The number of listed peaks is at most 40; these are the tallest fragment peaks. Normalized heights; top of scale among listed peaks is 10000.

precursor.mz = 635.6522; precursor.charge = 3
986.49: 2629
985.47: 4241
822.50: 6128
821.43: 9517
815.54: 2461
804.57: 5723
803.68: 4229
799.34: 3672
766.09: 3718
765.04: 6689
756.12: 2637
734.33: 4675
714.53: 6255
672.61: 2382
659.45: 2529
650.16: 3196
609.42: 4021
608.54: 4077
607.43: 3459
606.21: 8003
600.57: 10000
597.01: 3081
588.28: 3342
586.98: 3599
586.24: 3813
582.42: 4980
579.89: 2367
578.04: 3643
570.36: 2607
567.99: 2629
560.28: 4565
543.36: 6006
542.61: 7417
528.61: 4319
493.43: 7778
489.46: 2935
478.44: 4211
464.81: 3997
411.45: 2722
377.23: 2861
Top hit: RQLSE(cam)QEGVSQQTTTR
Est. probability: 40%
Also possible: RQLSEQE(cam)GVSQQTTTR - 20%; (cam)-RQLSEQEGVSQQTTTR - 10%
Precursor neutral mass: 1903.935 Da
Ions assigned for the first candidate:
- 377.23: y_3+
- 411.45: y_7++
- 464.81: b_7++
- 489.46: y_9++
- 493.43: b_8++
- 542.61: b_9++
- 586.24: b_10++
- 606.21: y_5+
- 650.16: b_11++
- 714.53: b_12++
- 734.33: y_6+
- 756.12: b_13-H2O++
- 765.04: b_13++
- 799.34: b_6+
- 815.54: b_14++
- 821.43: y_7+
- 822.50: y_7+ isotope
- 985.47: b_8+
- 986.49: b_8+ isotope

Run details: The sample material stems from Drosophila melanogaster. The sample: material: brain (adult neurons); genotype: elavGS-driven polyPR (90-100 repeats) with GSTAP tag; treatment: bait: polyPR; extract: tandem affinity purification (GSTAP). The proteins underwent trypsin digestion. The peptide ions were fragmented by CID; the mass spectrometer was LTQ Orbitrap Velos. MS2 resolution: low (0.5 m/z tolerance).